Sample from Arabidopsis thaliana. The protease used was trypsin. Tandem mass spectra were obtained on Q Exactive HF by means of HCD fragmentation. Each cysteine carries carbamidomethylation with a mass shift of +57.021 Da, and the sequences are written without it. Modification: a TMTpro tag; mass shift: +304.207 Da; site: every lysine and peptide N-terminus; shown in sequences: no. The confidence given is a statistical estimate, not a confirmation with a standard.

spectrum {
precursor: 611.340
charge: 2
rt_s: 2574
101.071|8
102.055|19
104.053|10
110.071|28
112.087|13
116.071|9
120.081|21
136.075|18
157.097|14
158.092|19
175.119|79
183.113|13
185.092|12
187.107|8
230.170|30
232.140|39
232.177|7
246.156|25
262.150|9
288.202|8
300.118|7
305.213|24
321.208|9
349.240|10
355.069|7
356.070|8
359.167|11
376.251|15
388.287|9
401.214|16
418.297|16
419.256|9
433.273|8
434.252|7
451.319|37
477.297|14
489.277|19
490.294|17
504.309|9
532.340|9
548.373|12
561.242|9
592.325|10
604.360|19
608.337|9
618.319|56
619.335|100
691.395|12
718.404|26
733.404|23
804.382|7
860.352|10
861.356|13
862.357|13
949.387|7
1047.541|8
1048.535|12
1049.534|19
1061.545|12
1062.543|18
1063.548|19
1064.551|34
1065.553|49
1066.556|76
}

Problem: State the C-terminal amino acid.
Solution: R = arginine.

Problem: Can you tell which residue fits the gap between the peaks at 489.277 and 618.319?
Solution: A gap of 129.042 fits glutamate (E), residue mass 129.043.

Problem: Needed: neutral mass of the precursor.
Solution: Take the m/z, subtract 1.00728, multiply what remains by 2, and you get 1220.665 Da.

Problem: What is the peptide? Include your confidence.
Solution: LADEINSR (very high, 98%)

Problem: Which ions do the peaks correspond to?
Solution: [(102.055, "Imm-E"), (112.087, "Imm-R-NH3"), (158.092, "y1-NH3+"), (175.119, "y1+"), (262.150, "y2+"), (305.213, "cleaved tag"), (359.167, "y3-NH3+"), (418.297, "b1+"), (489.277, "y4+"), (604.360, "b3+"), (618.319, "y5+"), (733.404, "b4+"), (804.382, "y7+")]